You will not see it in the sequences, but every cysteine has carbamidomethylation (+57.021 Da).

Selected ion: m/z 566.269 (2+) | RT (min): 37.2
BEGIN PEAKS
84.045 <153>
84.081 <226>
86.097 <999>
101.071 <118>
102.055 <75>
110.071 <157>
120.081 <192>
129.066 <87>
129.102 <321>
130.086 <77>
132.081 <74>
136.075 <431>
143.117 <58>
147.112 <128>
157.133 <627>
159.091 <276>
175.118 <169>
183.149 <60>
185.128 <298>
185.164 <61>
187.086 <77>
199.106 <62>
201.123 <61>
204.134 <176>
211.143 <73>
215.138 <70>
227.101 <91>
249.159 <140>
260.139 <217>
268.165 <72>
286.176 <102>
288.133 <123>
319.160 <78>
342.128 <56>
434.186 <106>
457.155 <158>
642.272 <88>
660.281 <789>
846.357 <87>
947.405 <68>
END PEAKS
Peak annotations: {"y(1)": 147.112, "y(2)": 204.134, "y(3)": 319.160, "y(4)": 434.186, "y(6)": 660.281, "y(7)": 846.357, "y(8)": 947.405, "b(2)": 185.128, "b(3)": 286.176, "y(1)-H2O": 129.102, "y(1)-NH3": 130.086, "y(6)-H2O": 642.272, "b(3)-H2O": 268.165, "a(2)": 157.133, "internal PE-CO": 199.106, "internal IT": 215.138, "internal PE": 227.101, "internal TW-CO": 260.139, "internal TW": 288.133, "internal PED": 342.128, "internal PEDD": 457.155, "Imm-E-H2O": 84.045, "Imm-K-NH3": 84.081, "Imm-L/I": 86.097, "Imm-E": 102.055, "Imm-W": 159.091}
Candidate: AITWPEDDGK
How sure: 99%
Not ruled out: none close
Mods: none; Elemental formula: C50H74N12O18; Theoretical neutral mass: 1130.5244 Da; Explained intensity: 76%; From protein: Adenosylhomocysteinase (PHATRDRAFT_18319, B7FT14); Residues: 117-126; Precursor neutral mass: 1130.523 Da; Cleavage: one end was not made by the enzyme; Residues the ladder does not order: A1-I2, P5-E6

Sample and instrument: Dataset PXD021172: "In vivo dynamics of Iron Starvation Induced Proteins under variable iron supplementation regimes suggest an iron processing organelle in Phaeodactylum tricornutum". The material is from Phaeodactylum tricornutum. Sample conditions: material: cells. Cleavage enzyme: trypsin. The spectra were recorded on Q Exactive Plus.